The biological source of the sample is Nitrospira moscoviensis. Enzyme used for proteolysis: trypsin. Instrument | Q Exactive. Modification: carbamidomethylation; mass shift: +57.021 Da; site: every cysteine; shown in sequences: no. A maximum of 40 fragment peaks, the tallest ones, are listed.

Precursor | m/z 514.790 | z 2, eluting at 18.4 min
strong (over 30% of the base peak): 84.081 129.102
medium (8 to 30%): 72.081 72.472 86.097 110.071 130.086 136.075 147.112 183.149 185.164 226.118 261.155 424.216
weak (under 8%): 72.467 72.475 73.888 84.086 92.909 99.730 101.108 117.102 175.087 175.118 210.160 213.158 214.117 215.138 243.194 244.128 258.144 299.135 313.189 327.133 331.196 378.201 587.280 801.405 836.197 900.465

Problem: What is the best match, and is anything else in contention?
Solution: KVTLYYNK - 99%

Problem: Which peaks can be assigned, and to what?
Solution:
72.081  imm. V
84.081  imm. K-NH3
86.097  imm. L/I
101.108  a1
129.102  y1-H2O
130.086  y1-NH3
136.075  imm. Y
147.112  y1
210.160  b2-H2O
244.128  y2-NH3
261.155  y2
378.201  internal TLY
424.216  y3
587.280  y4
801.405  y6
900.465  y7

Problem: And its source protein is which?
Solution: ATP synthase gamma chain (atpG, A0A0K2G6Y5), residues 264 to 271.